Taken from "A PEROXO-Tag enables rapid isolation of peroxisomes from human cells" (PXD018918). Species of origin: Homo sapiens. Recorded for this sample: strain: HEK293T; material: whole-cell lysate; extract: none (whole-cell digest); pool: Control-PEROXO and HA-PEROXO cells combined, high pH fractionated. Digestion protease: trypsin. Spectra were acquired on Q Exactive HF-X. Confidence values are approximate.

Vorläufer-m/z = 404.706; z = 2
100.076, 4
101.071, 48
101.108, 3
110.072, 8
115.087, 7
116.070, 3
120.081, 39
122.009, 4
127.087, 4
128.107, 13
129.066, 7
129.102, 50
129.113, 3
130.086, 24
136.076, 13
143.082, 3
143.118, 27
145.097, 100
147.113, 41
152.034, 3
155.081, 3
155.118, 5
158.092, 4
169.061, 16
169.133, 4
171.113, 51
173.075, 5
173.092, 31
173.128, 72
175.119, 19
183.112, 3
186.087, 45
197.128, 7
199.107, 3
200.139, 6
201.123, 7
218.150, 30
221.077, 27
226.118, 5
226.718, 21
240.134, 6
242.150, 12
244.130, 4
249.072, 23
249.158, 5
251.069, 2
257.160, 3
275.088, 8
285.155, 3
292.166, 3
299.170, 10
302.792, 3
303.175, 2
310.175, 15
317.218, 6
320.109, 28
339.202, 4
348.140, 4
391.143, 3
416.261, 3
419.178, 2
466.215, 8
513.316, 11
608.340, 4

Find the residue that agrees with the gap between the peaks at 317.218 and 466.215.
A residue mass of 148.997, that of cysteine (C) with methylthio (MMTS) blocking, matches the observed gap of 148.997.

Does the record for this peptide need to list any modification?
Yes: methylthio (MMTS) blocking on C5.

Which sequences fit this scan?
TAAVC[+45.9877]VAK
Reliability: 98%
Competing matches: none in contention

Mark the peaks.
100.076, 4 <unassigned>
101.071, 48 <unassigned>
101.108, 3 <imm K>
110.072, 8 <unassigned>
115.087, 7 <unassigned>
116.070, 3 <unassigned>
120.081, 39 <unassigned>
122.009, 4 <unassigned>
127.087, 4 <unassigned>
128.107, 13 <unassigned>
129.066, 7 <unassigned>
129.102, 50 <y_1-H2O>
129.113, 3 <unassigned>
130.086, 24 <y_1-NH3>
136.076, 13 <unassigned>
143.082, 3 <unassigned>
143.118, 27 <unassigned>
145.097, 100 <a_2>
147.113, 41 <y_1>
152.034, 3 <unassigned>
155.081, 3 <b_2-H2O>
155.118, 5 <unassigned>
158.092, 4 <unassigned>
169.061, 16 <unassigned>
169.133, 4 <unassigned>
171.113, 51 <unassigned>
173.075, 5 <unassigned>
173.092, 31 <b_2>
173.128, 72 <unassigned>
175.119, 19 <unassigned>
183.112, 3 <unassigned>
186.087, 45 <unassigned>
197.128, 7 <unassigned>
199.107, 3 <unassigned>
200.139, 6 <y_2-H2O>
201.123, 7 <y_2-NH3>
218.150, 30 <y_2>
221.077, 27 <unassigned>
226.118, 5 <b_3-H2O>
226.718, 21 <unassigned>
240.134, 6 <unassigned>
242.150, 12 <internal-AAV>
244.130, 4 <b_3>
249.072, 23 <unassigned>
249.158, 5 <unassigned>
251.069, 2 <unassigned>
257.160, 3 <unassigned>
275.088, 8 <unassigned>
285.155, 3 <unassigned>
292.166, 3 <unassigned>
299.170, 10 <unassigned>
302.792, 3 <unassigned>
303.175, 2 <unassigned>
310.175, 15 <unassigned>
317.218, 6 <y_3>
320.109, 28 <internal-AVC[+45.9877]>
339.202, 4 <unassigned>
348.140, 4 <internal-VC[+45.9877]V>
391.143, 3 <unassigned>
416.261, 3 <unassigned>
419.178, 2 <internal-AVC[+45.9877]V>
466.215, 8 <y_4>
513.316, 11 <unassigned>
608.340, 4 <unassigned>

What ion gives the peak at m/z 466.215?
m/z 466.215 = y_4; the last 4 residues (CVAK), charge 1+.

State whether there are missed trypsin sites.
It has none.

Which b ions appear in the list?
b2 and b3.